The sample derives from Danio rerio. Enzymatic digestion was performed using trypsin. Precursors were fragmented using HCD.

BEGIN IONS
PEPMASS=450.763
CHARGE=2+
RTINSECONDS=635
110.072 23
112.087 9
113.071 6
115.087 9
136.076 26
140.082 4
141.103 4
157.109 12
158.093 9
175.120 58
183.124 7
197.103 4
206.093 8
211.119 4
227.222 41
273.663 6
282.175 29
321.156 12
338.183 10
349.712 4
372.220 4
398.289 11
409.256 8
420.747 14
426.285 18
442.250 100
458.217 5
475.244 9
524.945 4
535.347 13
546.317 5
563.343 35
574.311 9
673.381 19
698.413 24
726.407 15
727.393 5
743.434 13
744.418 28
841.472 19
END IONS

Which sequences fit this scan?
RAVVHYR
Posterior probability: 99%
Competing matches: nothing close

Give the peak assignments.
175.12 y1 | 338.18 y2 | 475.24 y3 | 574.31 y4 | 673.38 y5 | 744.42 y6 | 426.29 b4 | 563.34 b5 | 282.18 b5++ | 726.41 b6 | 157.11 y1-H2O | 158.09 y1-NH3 | 321.16 y2-NH3 | 458.22 y3-NH3 | 727.39 y6-NH3 | 211.12 b2-NH3 | 409.26 b4-NH3 | 546.32 b5-NH3 | 273.66 b5-NH3++ | 398.29 a4 | 535.35 a5 | 698.41 a6 | 442.25 precursor-NH3++ | 110.07 immonium H | 112.09 immonium R-NH3 | 136.08 immonium Y

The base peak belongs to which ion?
The ion precursor-NH3++ accounts for m/z 442.250: the whole peptide after loss of ammonia.

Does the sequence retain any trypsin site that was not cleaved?
1, namely after R1.

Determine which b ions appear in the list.
b4, b5 and b6.